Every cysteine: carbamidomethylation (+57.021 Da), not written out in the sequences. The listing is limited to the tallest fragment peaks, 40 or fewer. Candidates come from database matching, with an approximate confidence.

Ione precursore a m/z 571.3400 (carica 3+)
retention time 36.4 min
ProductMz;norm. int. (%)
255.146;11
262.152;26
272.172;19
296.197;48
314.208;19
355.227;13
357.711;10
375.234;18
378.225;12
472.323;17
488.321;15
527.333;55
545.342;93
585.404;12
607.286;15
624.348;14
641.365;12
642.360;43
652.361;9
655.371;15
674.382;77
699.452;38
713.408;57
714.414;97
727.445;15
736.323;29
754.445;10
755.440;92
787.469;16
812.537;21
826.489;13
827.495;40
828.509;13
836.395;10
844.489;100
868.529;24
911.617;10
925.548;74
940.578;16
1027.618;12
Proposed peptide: VREVASLLGLEGLLSR (near certain)
Mods: none; Calculated monoisotopic mass: 1710.9992 Da; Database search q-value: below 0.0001; From protein: Sugar ABC transporter, ATP-binding protein (MXAN_7225, Q1CW85); Organism: Myxococcus xanthus; Order taken from the database: V1-S6, S15-R16
Peak assignments: 262.152: y2 | 296.197: int(SLL-H2O) | 314.208: int(SLL) | 375.234: y3 | 378.225: b7++ | 488.321: y4 | 527.333: y5-H2O | 545.342: y5 | 624.348: b6-H2O | 642.360: b6 | 674.382: y6 | 727.445: a7 | 755.440: b7 | 787.469: y7 | 826.489: y8-H2O | 844.489: y8 | 868.529: b8 | 925.548: b9

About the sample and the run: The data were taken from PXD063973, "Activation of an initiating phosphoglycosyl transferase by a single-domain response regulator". Material from Myxococcus xanthus DK 1622 was analysed. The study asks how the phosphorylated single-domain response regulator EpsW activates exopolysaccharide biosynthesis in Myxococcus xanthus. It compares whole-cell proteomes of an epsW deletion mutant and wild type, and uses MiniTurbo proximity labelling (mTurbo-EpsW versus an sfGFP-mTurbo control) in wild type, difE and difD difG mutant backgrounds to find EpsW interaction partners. The digesting enzyme was trypsin. Instrument and fragmentation method: Orbitrap Exploris 480, HCD.